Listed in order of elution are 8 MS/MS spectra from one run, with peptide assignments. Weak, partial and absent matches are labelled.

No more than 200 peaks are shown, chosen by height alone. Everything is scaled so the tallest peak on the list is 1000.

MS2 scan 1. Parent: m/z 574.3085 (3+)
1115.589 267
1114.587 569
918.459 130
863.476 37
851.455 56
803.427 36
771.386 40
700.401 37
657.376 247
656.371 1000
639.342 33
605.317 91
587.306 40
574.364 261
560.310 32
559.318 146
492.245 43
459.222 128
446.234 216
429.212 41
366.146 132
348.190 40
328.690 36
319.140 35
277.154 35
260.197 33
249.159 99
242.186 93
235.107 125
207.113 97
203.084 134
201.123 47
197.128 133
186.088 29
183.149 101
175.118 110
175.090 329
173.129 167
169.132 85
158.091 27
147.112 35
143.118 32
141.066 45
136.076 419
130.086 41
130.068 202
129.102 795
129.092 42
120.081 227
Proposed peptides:
  MAYLKPVFDPIQE(+14.02)R (0.90)
Share of listed intensity explained: 68%
Marked peaks: 656.371 y5; 1114.587 y9; 136.076 imm Y; 175.090 a2; 1115.589 y9 isotope; 657.376 y5 isotope; 120.081 imm F; 446.234 y3; 559.318 y4; 203.084 b2; 197.128 internal PV; 366.146 b3; 918.459 y7; 459.222 internal PVFD; 235.107 internal AY; 175.118 y1; 249.159 internal YL-CO; 207.113 internal AY-CO; 242.186 internal LK; 169.132 internal PV-CO; 429.212 y3-NH3; 348.190 internal AYL; 328.690 y5++; 277.154 internal YL; 639.342 y5-NH3; 158.091 y1-NH3

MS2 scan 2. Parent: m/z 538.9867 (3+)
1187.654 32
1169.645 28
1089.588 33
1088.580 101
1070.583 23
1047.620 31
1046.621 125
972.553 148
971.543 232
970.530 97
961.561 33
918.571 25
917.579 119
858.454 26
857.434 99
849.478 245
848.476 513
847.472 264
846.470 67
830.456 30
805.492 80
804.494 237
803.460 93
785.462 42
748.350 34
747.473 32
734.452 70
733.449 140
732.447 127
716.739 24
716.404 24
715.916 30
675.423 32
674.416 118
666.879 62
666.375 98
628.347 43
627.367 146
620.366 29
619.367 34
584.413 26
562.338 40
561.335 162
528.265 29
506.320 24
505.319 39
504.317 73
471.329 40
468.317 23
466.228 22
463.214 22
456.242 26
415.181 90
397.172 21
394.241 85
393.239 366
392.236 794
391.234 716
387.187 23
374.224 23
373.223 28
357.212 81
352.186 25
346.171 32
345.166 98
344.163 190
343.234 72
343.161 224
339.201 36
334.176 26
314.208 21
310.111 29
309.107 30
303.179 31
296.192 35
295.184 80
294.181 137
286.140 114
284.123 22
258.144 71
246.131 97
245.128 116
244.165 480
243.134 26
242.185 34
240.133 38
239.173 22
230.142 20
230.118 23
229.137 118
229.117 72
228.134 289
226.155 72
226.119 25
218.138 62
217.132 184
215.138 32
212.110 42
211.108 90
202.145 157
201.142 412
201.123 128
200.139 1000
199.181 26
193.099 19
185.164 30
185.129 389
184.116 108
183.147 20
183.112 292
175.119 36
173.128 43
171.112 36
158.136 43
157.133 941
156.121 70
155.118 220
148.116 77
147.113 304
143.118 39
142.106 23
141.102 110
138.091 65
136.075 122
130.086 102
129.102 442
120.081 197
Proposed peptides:
  AIVN(+0.98)GIELGYIKVPK (0.98)
Share of listed intensity explained: 29%
Marked peaks: 157.133 a2; 244.165 y2; 129.102 y1-H2O; 185.129 b2; 147.113 y1; 804.494 y7; 1046.621 y9; 136.075 imm Y; 917.579 y8; 286.140 internal N(+0.98)GI; 130.086 y1-NH3; 666.375 y12++; 415.181 internal N(+0.98)GIE; 805.492 y7 isotope; 148.116 y1 isotope; 504.317 internal YIKV; 226.155 y2-H2O; 343.234 y3; 666.879 y12++ isotope; 628.347 b12-NH3++; 158.136 a2 isotope; 471.329 y4; 505.319 internal YIKV isotope; 747.473 y6; 1047.620 y9 isotope; 715.916 y13++; 334.176 internal LGY; 584.413 y5; 456.242 b5; 506.320 internal YIKV 2nd isotope; 463.214 internal ELGY

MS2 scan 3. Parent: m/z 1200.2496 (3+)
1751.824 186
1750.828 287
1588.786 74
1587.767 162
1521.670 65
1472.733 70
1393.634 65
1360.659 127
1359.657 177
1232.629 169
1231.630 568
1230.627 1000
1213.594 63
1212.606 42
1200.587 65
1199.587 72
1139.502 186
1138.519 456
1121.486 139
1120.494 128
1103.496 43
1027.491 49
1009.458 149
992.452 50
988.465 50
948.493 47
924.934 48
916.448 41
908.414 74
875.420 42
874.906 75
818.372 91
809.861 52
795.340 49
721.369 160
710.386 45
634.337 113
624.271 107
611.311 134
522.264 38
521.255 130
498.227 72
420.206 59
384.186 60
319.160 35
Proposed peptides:
  HKNEDGNLTEPSAQNLVYDLEPNANLSLTTDGK as its M+1 isotope (0.98)
Share of listed intensity explained: 88%
Marked peaks: 1230.627 y12; 1231.630 y12 isotope; 1138.519 b10; 1750.828 y16; 1751.824 y16 isotope; 1359.657 y13; 1232.629 y12 2nd isotope; 1587.767 y15; 721.369 y7; 1009.458 b9; 1121.486 b10-NH3; 611.311 internal PSAQNL; 521.255 y5; 1120.494 b10-H2O; 1360.659 y13 isotope; 634.337 y6; 624.271 b5; 818.372 b15++; 874.906 b16++; 908.414 b8; 498.227 internal PSAQN; 1472.733 y14; 1521.670 b14; 1393.634 b13; 1213.594 y12-NH3; 384.186 internal PSAQ; 420.206 y4; 809.861 b15-NH3++; 992.452 b9-NH3; 795.340 b7; 948.493 y9; 1212.606 y12-H2O; 916.448 y17-H2O++; 319.160 y3

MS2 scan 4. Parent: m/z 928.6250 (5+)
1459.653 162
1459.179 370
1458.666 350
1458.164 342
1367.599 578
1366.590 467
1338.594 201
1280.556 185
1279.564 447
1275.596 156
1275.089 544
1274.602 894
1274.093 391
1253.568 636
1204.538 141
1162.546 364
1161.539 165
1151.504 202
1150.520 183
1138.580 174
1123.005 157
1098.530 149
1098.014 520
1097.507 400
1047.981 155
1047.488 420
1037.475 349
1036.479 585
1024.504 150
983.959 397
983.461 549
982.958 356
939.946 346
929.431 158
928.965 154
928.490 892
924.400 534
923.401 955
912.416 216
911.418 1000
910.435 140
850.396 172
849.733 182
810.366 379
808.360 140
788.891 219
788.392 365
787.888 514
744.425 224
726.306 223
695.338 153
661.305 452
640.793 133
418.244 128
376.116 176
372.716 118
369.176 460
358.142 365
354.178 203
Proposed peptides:
  RQNFDFDLNESPEMPAAEPQQTQSSSEPQQSAFGDWNLRR as its M+1 isotope (0.90)
Share of listed intensity explained: 62%
Marked peaks: 923.401 b7; 1274.602 y22++ isotope; 1036.479 b8; 1367.599 b11 isotope; 983.461 y17++ isotope; 924.400 b7 isotope; 1098.014 y19++ isotope; 787.888 y13++; 1366.590 b11; 369.176 internal PAAE; 661.305 b5; 1279.564 b10; 1097.507 y19++; 983.959 y17++ 2nd isotope; 1274.093 y22++; 1459.179 y26++ 2nd isotope; 788.392 y13++ isotope; 358.142 internal PEM; 982.958 y17++; 1458.666 y26++ isotope; 1037.475 b8 isotope; 1458.164 y26++; 744.425 y5; 788.891 y13++ 2nd isotope; 354.178 internal PQQ; 1338.594 a11; 1280.556 b10 isotope; 1150.520 b9; 849.733 y22+++; 1161.539 y20++; 808.360 b6; 372.716 y5++

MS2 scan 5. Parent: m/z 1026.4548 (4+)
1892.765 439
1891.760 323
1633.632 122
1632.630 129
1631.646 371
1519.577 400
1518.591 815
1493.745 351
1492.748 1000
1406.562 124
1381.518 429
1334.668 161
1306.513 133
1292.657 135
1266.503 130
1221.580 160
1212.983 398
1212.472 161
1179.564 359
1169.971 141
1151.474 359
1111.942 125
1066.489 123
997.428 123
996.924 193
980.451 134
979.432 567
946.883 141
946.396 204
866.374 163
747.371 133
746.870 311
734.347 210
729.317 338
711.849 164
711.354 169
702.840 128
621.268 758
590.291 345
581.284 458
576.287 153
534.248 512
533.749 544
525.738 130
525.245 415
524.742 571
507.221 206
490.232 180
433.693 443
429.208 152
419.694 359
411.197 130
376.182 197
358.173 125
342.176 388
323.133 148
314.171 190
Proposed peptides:
  NDKAANDHLSILEAWSDN(+0.98)DTPYLHDDGDNMINMDNK (0.45)
  NDKAANDHLSILEAWSDNDTPYLHDDGDNMINMDNK as its M+1 isotope (0.45)
Deamidation and a 13C precursor both add about 1 Da.
Marked peaks, taking the likeliest candidate: 1492.748 b14; 1518.591 y13; 621.268 y5; 524.742 b10-H2O++; 979.432 y8; 533.749 b10++; 534.248 b10++ isotope; 581.284 b11-H2O++; 433.693 b8++; 1381.518 y12; 525.245 b10-H2O++ isotope; 1212.983 y21++; 1151.474 y10; 1179.564 b11; 1493.745 b14 isotope; 590.291 b11++; 729.317 b7; 746.870 b14++; 734.347 y6; 507.221 y4; 946.396 y16++; 376.182 y3; 996.924 y17++; 314.171 internal LEA; 490.232 b9++; 711.354 b13++; 711.849 b13++ isotope; 866.374 b8; 429.208 b4; 1292.657 b12; 747.371 b14++ isotope; 1266.503 y11; 411.197 b4-H2O; 702.840 b13-NH3++; 358.173 b3; 1111.942 y19++; 997.428 y17++ isotope; 1066.489 b10

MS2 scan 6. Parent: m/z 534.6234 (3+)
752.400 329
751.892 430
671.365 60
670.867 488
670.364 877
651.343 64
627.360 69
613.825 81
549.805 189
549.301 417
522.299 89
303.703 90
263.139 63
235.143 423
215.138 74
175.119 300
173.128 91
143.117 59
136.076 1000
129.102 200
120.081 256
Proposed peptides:
  VYIEPITIEFVTR plus a sodium ion in place of a proton (+21.982 Da), site not determined (0.90)
Marked peaks: 136.076 imm Y; 670.364 y11++; 670.867 y11++ isotope; 751.892 y12++; 235.143 a2; 549.301 y9++; 752.400 y12++ isotope; 175.119 y1; 120.081 imm F; 549.805 y9++ isotope; 522.299 y4; 613.825 y10++; 215.138 internal IT; 263.139 b2; 671.365 y11++ 2nd isotope

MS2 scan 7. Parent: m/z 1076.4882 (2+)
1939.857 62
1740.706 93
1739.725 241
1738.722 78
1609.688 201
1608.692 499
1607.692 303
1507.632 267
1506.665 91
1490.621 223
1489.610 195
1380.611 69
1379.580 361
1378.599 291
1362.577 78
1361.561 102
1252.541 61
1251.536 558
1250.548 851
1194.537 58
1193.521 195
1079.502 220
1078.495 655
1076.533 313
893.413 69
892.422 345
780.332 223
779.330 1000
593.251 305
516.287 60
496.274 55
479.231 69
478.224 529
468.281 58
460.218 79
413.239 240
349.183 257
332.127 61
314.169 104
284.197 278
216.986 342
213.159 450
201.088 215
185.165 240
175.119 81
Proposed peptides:
  VLAEMTQQ(+0.98)GDWIWDESSR (0.60)
  VLAEMTQ(+0.98)QGDWIWDESSR (0.35)
The fragments leave the site open.
Marked peaks, taking the likeliest candidate: 779.330 y6; 1250.548 y10; 1078.495 y8; 478.224 y4; 1608.692 y13; 213.159 b2; 1379.580 y11; 892.422 y7; 593.251 y5; 284.197 b3; 1507.632 y12; 349.183 y3; 1739.725 y14; 413.239 b4; 185.165 a2; 1490.621 y12-NH3; 780.332 y6 isotope; 1079.502 y8 isotope; 201.088 internal AE; 1609.688 y13 isotope; 1193.521 y9; 314.169 internal LAE; 1361.561 y11-H2O; 175.119 y1; 460.218 y4-H2O; 479.231 y4 isotope; 332.127 internal AEM

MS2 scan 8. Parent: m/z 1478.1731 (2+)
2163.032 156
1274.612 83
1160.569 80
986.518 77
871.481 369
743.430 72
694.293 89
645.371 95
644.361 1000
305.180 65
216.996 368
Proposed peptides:
  VGMEAAYAPFNWTQDNSSN(+0.98)GAVPIEGTK (0.90)
Share of listed intensity explained: 78%
Marked peaks: 644.361 y6; 871.481 y9; 2163.032 y20; 1274.612 y13; 1160.569 y12; 986.518 y10; 743.430 y7; 305.180 y3

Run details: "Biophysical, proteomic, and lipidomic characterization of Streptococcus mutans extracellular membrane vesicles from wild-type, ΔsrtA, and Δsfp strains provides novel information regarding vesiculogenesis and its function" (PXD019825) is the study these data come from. The sample analysed here came from Streptococcus mutans serotype C. Conditions of this sample: material: cytoplasmic membrane; medium: Terleckyj defined medium; genotype: srtA deletion. Protein cleavage by trypsin. The instrument was Q Exactive HF.